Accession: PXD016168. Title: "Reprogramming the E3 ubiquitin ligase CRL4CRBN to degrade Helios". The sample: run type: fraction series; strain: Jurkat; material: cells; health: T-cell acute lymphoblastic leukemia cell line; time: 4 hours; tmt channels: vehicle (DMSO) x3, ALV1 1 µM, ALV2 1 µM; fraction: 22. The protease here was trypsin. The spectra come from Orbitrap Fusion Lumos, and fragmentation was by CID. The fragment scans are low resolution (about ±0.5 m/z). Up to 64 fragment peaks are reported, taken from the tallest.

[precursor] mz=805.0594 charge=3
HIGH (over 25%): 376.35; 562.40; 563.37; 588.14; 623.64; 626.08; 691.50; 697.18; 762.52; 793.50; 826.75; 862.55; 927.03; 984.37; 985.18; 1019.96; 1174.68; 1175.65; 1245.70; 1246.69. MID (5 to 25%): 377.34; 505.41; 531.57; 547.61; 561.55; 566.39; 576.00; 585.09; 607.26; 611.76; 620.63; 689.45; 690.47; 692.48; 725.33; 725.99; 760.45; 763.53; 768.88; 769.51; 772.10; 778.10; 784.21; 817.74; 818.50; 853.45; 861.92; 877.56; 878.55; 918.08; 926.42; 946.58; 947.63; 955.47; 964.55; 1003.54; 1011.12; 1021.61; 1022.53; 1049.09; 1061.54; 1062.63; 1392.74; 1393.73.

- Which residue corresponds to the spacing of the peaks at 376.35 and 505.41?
  gap=129.06; residue=glutamate (E); residue mass=129.04

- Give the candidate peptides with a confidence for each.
  (+229.16)-LC(+57.02)SVEQDLAM(+15.99)GSDAEGEK(+229.16)
Estimated probability: 0.99

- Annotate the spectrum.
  {"562.40": "y3", "697.18": "b10++", "691.50": "y4", "623.64": "b9++", "376.35": "y1", "563.37": "y3 iso1", "1245.70": "b9", "826.75": "b13++", "1174.68": "b8", "762.52": "y5", "1021.61": "y8", "692.48": "y4 iso1", "877.56": "y6", "689.45": "b4", "505.41": "y2", "946.58": "b6", "861.92": "b14++", "585.09": "y9++", "1392.74": "b10", "1022.53": "y8 iso1", "1061.54": "b7", "620.63": "y10++", "818.50": "b5", "763.53": "y5 iso1", "926.42": "b15++", "1003.54": "y8-H2O", "768.88": "b12++", "725.33": "b11++ or y12-H2O++", "1062.63": "b7 iso1", "964.55": "y7", "377.34": "y1 iso1", "947.63": "b6 iso1"}

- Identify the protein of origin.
  Syntaxin-binding protein 2 (STXBP2, Q15833), residues 364 to 381.